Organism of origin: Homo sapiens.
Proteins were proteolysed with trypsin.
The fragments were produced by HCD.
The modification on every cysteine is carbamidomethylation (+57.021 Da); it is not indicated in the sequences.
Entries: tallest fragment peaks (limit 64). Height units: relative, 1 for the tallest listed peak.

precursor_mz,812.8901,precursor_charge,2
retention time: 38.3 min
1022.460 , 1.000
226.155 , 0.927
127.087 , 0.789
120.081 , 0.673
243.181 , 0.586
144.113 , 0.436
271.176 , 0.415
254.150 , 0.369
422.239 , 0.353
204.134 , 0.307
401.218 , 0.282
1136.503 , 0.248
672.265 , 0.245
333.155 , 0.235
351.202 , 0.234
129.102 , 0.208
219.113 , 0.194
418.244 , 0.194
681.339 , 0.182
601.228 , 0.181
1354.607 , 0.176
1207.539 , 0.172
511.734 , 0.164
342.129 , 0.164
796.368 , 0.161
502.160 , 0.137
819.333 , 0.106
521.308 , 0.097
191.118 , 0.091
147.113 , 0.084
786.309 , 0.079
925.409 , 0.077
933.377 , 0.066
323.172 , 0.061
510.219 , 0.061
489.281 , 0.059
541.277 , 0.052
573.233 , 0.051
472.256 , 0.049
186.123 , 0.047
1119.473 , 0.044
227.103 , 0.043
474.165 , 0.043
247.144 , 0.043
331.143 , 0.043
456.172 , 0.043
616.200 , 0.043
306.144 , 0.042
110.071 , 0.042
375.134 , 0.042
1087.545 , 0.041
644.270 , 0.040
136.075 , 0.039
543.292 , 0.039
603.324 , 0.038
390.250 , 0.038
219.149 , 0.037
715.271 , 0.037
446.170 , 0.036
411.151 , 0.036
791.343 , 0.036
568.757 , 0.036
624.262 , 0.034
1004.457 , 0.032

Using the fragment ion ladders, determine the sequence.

Since the precursor at m/z 812.8901 has charge 2+, its neutral mass is 1623.766 Da.

Take water plus a proton (19.018) as the start and read the y series from the C-terminus:
y1 147.113: +128.095 = K
y2 204.134: +57.021 = G
y3 351.202: +147.068 = F
y4 422.239: +71.037 = A
y5 521.308: +99.069 = V
y6 681.339: +160.031 = C(+57.02)
y7 796.368: +115.029 = D
y8 925.409: +129.041 = E
y9 1022.460: +97.051 = P
y10 1136.503: +114.043 = N
y11 1207.539: +71.036 = A
y12 1354.607: +147.068 = F
The whole peptide (MH+) lies 270.17 above the last y ion, matching an unread stretch

b series read N-terminus first; origin at a proton (1.007):
b? 271.176: +270.169 = an unread stretch
b? 418.244: +147.068 = F
b? 489.281: +71.037 = A
b? 603.324: +114.043 = N

Sequence with mass gaps: [270.169]FANPEDCVAFGK.

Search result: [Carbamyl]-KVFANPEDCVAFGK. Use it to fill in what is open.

[Carbamyl]-KV accounts for the 270.169 gap (calc. 270.169).
Its calculated mass is 1623.772 Da, and the precursor gives 1623.766.

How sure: fairly high
What each peak is: y1 +K (147.113); y2 +G (204.134); y3 +F (351.202); y4 +A (422.239); y5 +V (521.308); y6 +C (681.339); y7 +D (796.368); y8 +E (925.409); y9 +P (1022.460); y9++ (511.734); y10 +N (1136.503); y10++ (568.757); y11 +A (1207.539); y12 +F (1354.607); b2 +[Carbamyl]-KV (271.176); b3 +F (418.244); b4 +A (489.281); b5 +N (603.324); y1-H2O (129.102); y2-H2O (186.123); y9-H2O (1004.457); y10-NH3 (1119.473); b2-NH3 (254.150); b3-NH3 (401.218); b4-NH3 (472.256); a1 (144.113); a2 (243.181); a3 (390.250); int. FA-CO (191.118); int. FA (219.113); int. VF-CO (219.149); int. PE (227.103); int. VF (247.144); int. CVA (331.143); int. FAN (333.155); int. PED (342.129); int. DCV (375.134); int. DCVA (446.170); int. NPED (456.172); int. PEDC (502.160); int. PEDCV (601.228); int. PEDCVA (672.265); imm F (120.081)